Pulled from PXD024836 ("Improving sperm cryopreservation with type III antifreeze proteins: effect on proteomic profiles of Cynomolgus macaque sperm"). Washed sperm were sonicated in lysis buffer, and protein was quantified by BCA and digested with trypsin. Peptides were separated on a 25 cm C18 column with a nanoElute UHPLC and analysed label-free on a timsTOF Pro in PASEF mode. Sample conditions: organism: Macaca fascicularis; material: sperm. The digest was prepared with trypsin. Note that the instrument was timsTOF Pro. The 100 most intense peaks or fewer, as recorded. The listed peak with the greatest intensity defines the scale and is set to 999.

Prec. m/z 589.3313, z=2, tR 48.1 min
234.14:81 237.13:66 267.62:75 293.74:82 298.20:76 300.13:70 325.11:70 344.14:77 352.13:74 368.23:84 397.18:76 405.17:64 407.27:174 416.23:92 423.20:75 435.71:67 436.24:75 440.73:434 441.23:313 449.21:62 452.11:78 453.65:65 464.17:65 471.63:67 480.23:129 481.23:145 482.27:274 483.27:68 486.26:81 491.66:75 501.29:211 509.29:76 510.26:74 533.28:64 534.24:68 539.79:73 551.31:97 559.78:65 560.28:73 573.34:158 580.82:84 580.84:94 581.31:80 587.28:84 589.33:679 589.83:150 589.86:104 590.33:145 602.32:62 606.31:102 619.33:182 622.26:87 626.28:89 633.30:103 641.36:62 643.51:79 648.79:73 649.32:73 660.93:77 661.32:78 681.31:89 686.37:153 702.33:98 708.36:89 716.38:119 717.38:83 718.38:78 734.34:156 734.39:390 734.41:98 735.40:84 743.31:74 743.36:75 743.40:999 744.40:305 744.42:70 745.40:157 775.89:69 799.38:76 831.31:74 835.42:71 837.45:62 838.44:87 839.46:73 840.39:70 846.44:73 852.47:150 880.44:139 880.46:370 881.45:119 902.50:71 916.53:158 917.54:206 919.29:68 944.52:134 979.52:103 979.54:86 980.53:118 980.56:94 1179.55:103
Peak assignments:
234.14  y2+
501.29  y5+
686.37  y8+
743.40  y9+
880.46  y10+
440.73  y10++
979.54  y11+
539.79  y12++
298.20  b3+
734.39  b9+
416.23  b10++
944.52  b11+
716.38  b9-H2O+
916.53  a11+
580.82  precursor-NH3++
589.33  precursor++
441.23  y10++ isotope
589.83  precursor++ isotope
590.33  precursor++ 2nd isotope
717.38  b9-H2O+ isotope
735.40  b9+ isotope
744.40  y9+ isotope
745.40  y9+ 2nd isotope
881.45  y10+ isotope
Candidate: VVVHGGGAGPISK - confident, 99%
Monoisotopic mass: 1176.6615 Da
Backbone bonds with an ion: 9 of 12
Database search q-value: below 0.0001
Observed mass: 1176.648 Da
Peptide ends: one end was not made by the enzyme
Residues the ladder does not order: G6-A8, S12-K13